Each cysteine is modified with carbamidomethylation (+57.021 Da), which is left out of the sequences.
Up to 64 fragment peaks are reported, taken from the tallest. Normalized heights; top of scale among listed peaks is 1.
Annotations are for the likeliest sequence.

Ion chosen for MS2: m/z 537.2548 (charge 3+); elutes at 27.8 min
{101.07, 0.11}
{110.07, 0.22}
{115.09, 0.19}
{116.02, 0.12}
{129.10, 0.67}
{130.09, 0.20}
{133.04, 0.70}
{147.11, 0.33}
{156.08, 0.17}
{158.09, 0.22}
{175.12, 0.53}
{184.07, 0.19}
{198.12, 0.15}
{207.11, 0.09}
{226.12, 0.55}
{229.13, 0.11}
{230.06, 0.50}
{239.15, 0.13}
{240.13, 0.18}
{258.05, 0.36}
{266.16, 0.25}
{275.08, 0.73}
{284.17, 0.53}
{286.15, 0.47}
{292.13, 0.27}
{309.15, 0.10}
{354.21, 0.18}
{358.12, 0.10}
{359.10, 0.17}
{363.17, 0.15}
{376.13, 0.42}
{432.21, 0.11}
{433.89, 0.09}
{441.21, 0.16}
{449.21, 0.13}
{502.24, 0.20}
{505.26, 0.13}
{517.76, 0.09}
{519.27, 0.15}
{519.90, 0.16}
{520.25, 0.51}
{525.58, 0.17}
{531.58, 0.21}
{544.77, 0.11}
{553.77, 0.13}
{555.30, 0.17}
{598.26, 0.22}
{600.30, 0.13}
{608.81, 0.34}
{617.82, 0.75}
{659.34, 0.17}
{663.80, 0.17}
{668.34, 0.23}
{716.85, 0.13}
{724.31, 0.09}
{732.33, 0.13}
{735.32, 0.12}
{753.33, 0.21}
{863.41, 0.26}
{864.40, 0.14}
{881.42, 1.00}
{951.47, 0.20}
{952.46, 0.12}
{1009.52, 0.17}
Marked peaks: 147.11 = y1+ +K, 284.17 = y2+ +H, 555.30 = y4+ +RD, 881.42 = y7+ +PND, 441.21 = y7++, 1009.52 = y8+ +K, 505.26 = y8++, 617.82 = y10++ +PQ, 668.34 = y11++ +T, 275.08 = b2+ +CN, 376.13 = b3+ +T, 663.80 = b11++, 732.33 = b12++ +H, 129.10 = y1-H2O+, 130.09 = y1-NH3+, 266.16 = y2-H2O+, 863.41 = y7-H2O+, 864.40 = y7-NH3+, 432.21 = y7-H2O++, 608.81 = y10-H2O++, 659.34 = y11-H2O++, 716.85 = y12-NH3++, 258.05 = b2-NH3+, 358.12 = b3-H2O+, 359.10 = b3-NH3+, 133.04 = a1+, 531.58 = precursor-NH3+++, 198.12 = internal-PQ-CO, 226.12 = internal-PQ, 354.21 = internal-PQK, 598.26 = internal-PNDRD, 735.32 = internal-PNDRDH, 101.07 = imm(Q), 110.07 = imm(H)
Best hit: CNTPQKPNDRDHK (99%)
PTMs: only the fixed ones
Molecular formula: C64H104N24O23S
Precursor error: -0.1 ppm
Explained intensity: 63%
Backbone bonds with an ion: 7 of 12
Protein: Long-chain fatty acid transport protein 2 (Slc27a2, O35488)
Protein's organism: Mus musculus
Observed mass: 1608.743 Da
Specificity: one end was not made by the enzyme

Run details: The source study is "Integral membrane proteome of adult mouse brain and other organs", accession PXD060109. This one is from Mus musculus. Sample conditions: genotype: wild type; material: kidney; extract: integral membrane fraction (carbonate-extracted); time: adult. Proteolysis was carried out with trypsin.